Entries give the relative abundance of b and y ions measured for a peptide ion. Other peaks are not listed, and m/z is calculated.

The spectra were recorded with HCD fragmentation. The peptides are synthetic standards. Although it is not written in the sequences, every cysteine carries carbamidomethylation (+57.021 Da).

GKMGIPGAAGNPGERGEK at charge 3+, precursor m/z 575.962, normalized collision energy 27
186.124,160 [b2]
317.164,50 [b3]
374.186,20 [b4]
386.701,80 [y7++]
472.233,10 [y9++]
487.270,140 [b5]
489.278,10 [y4]
507.752,10 [y10++]
571.781,20 [y12++]
620.307,1000 [y13++]
675.342,20 [y6]
676.849,30 [y14++]
705.360,220 [y15++]
712.381,20 [b8]
770.880,400 [y16++]
772.395,100 [y7]
840.440,20 [b10]
943.459,20 [y9]
954.483,30 [b11]
1014.496,20 [y10]
1239.608,20 [y13]

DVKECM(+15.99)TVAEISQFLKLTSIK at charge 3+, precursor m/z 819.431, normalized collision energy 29
147.113,1000 [y1]
260.197,282 [y2]
347.229,256 [y3]
448.277,256 [y4]
472.240,218 [b4]
490.215,141 [b8++]
525.733,154 [b9++]
561.361,244 [y5]
582.853,423 [y10++]
590.255,359 [b10++]
639.395,205 [y11++]
689.456,218 [y6]
703.916,205 [y12++]
739.435,218 [y13++]
802.540,295 [y7]
913.011,167 [y16++]
949.608,398 [y8]
993.026,231 [y17++]
1050.459,180 [b9]
1057.547,359 [y18++]
1121.595,218 [y19++]
1164.699,526 [y10]
1179.502,256 [b10]

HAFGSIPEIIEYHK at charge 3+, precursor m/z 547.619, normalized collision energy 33
147.113,120 [y1]
209.103,550 [b2]
284.172,310 [y2]
355.685,60 [b7++]
356.172,120 [b3]
401.727,60 [y6++]
413.193,150 [b4]
447.235,300 [y3]
466.248,50 [y7++]
500.225,770 [b5]
514.774,1000 [y8++]
576.278,370 [y4]
613.309,890 [b6]
689.362,670 [y5]
710.362,10 [b7]
752.396,10 [y13++]
802.446,620 [y6]
839.405,350 [b8]
931.488,380 [y7]
952.489,70 [b9]
1028.541,540 [y8]

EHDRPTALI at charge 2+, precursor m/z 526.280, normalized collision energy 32
132.102,440 [y1]
245.186,300 [y2]
267.109,260 [b2]
368.672,160 [b6++]
382.136,30 [b3]
404.191,560 [b7++]
460.733,370 [b8++]
461.759,280 [y8++]
538.237,100 [b4]
670.425,130 [y6]
736.337,70 [b6]
785.452,620 [y7]
807.374,1000 [b7]
920.458,470 [b8]

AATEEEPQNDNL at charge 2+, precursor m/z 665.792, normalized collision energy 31
132.102,80 [y1]
143.081,140 [b2]
244.129,200 [b3]
246.145,200 [y2]
373.172,170 [b4]
475.215,100 [y4]
502.214,280 [b5]
631.257,350 [b6]
700.326,1000 [y6]
856.368,100 [b8]

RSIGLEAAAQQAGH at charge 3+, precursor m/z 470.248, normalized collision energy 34
156.077,1000 [y1]
213.098,320 [y2]
270.630,40 [y5++]
284.135,280 [y3]
306.148,30 [y6++]
328.690,70 [b6++]
357.224,40 [b3]
364.208,70 [b7++]
399.727,20 [b8++]
412.194,150 [y4]
414.246,330 [b4]
527.330,490 [b5]
540.253,120 [y5]
611.290,300 [y6]
656.373,930 [b6]
682.327,160 [y7]
727.410,560 [b7]
753.364,60 [y8]
798.447,260 [b8]
869.484,80 [b9]

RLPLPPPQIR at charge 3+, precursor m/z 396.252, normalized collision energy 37
175.119,230 [y1]
184.126,50 [b3++]
257.161,40 [y4++]
270.192,590 [b2]
288.203,50 [y2]
305.687,120 [y5++]
354.214,20 [y6++]
367.245,60 [b3]
416.262,40 [y3]
480.329,1000 [b4]
513.314,610 [y4]
610.367,570 [y5]
707.420,150 [y6]

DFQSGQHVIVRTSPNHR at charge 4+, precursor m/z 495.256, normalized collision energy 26
175.119,42 [y1]
263.103,167 [b2]
391.161,21 [b3]
426.221,21 [y3]
434.231,21 [y7++]
439.250,83 [y11+++]
478.193,83 [b4]
483.765,146 [y8++]
500.943,146 [y13+++]
529.954,1000 [y14+++]
535.215,83 [b5]
540.307,146 [y9++]
572.640,438 [y15+++]
589.841,208 [y10++]
658.371,146 [y11++]
663.273,42 [b6]
750.911,83 [y13++]

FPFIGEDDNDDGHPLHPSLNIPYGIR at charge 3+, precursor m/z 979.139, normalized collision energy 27
175.119,78 [y1]
245.128,390 [b2]
392.197,416 [b3]
505.281,273 [b4]
562.302,39 [b5]
565.322,78 [y10++]
605.341,156 [y5]
633.851,104 [y11++]
691.345,39 [b6]
718.425,39 [y6]
730.292,117 [b13++]
738.920,442 [y13++]
778.818,26 [b14++]
806.372,52 [b7]
832.468,52 [y7]
835.360,143 [b15++]
893.473,143 [y16++]
903.890,351 [b16++]
921.399,39 [b8]
950.987,26 [y17++]
1008.008,156 [y18++]
1032.584,26 [y9]
1052.474,13 [b19++]
1065.522,182 [y19++]
1123.035,182 [y20++]
1129.636,870 [y10]
1150.469,26 [b10]
1166.037,39 [b21++]
1187.557,143 [y21++]
1216.067,1000 [y22++]
1265.496,91 [b11]
1272.609,377 [y23++]
1346.144,325 [y24++]
1379.779,26 [y12]
1394.670,26 [y25++]
1459.576,130 [b13]
1476.832,143 [y13]
1806.772,13 [b16]